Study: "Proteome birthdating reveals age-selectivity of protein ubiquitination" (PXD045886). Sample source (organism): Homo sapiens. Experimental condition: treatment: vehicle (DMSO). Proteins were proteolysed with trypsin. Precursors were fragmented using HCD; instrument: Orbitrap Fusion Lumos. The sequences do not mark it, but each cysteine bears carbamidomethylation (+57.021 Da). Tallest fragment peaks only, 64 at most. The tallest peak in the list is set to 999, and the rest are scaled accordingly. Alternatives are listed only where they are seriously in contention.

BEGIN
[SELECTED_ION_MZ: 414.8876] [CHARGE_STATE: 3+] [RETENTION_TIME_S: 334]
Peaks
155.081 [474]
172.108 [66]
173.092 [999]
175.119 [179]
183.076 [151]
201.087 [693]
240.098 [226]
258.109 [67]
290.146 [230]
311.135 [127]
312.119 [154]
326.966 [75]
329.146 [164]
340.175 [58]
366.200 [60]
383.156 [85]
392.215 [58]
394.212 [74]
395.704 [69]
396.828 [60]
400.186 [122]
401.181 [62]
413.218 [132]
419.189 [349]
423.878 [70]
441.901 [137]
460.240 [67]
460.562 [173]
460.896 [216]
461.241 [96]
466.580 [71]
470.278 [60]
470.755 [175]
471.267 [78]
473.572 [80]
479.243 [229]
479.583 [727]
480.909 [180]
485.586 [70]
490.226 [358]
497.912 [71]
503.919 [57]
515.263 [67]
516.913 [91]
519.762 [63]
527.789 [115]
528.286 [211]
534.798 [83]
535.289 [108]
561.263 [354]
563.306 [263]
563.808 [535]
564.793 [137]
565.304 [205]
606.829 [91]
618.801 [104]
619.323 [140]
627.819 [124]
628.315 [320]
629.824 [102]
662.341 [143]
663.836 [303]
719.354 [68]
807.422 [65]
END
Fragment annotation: 290.146: y2; 175.119: y1; 515.263: y4; 807.422: b6-NH3; 401.181: y3-NH3
Best candidate: ERRERPQDR at M+1 (25%); else other (75%)